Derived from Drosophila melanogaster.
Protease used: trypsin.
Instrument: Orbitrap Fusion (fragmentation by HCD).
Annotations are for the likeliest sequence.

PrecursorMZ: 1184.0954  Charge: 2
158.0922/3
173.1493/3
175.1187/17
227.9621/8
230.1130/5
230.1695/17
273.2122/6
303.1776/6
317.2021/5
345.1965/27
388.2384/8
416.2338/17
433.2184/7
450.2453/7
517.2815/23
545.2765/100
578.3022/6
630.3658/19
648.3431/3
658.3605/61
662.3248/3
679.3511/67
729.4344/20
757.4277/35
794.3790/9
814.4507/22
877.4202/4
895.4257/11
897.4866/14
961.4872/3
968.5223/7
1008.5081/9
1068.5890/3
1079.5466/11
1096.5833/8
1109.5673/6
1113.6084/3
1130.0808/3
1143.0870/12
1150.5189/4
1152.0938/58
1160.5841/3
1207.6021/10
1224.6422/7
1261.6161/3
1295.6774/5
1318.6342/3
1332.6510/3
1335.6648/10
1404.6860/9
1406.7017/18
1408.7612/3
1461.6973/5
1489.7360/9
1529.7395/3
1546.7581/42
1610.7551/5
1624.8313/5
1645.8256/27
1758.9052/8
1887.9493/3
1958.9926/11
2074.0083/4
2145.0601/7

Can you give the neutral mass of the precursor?
Applying (m/z − 1.00728) × 2 yields 2366.176 Da.

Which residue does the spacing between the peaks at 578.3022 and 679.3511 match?
Observed 101.0489, residue mass 101.0477, matched to threonine (T).

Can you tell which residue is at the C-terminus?
R, arginine.

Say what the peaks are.
* 175.1187 = y1
* 303.1776 = y3
* 450.2453 = y4
* 578.3022 = y5
* 679.3511 = y6
* 794.3790 = y7
* 895.4257 = y8
* 1008.5081 = y9
* 1079.5466 = y10
* 1207.6021 = y11
* 1335.6648 = y12
* 1406.7017 = y13
* 1610.7551 = y15
* 345.1965 = b1
* 416.2338 = b2
* 545.2765 = b3
* 658.3605 = b4
* 757.4277 = b5
* 814.4507 = b6
* 961.4872 = b7
* 1160.5841 = b9
* 158.0922 = y1-NH3
* 433.2184 = y4-NH3
* 662.3248 = y6-NH3
* 877.4202 = y8-H2O
* 1318.6342 = y12-NH3
* 1489.7360 = y14-CH4SO
* 1546.7581 = y15-CH4SO
* 1645.8256 = y16-CH4SO
* 1758.9052 = y17-CH4SO
* 1887.9493 = y18-CH4SO
* 1958.9926 = y19-CH4SO
* 897.4866 = b7-CH4SO
* 968.5223 = b8-CH4SO
* 1096.5833 = b9-CH4SO
* 1224.6422 = b10-CH4SO
* 1295.6774 = b11-CH4SO
* 1408.7612 = b12-CH4SO
* 1624.8313 = b14-CH4SO
* 317.2021 = a1
* 388.2384 = a2
* 517.2815 = a3
* 630.3658 = a4
* 729.4344 = a5
* 1152.0938 = parent-CH4SO++
* 230.1130 = int(TQ)
* 230.1695 = whole tag

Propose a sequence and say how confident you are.
[+229.1629]-DAEIVGM[+15.9949]AQQALTDTQFGAR [99%]

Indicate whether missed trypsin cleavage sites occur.
Zero.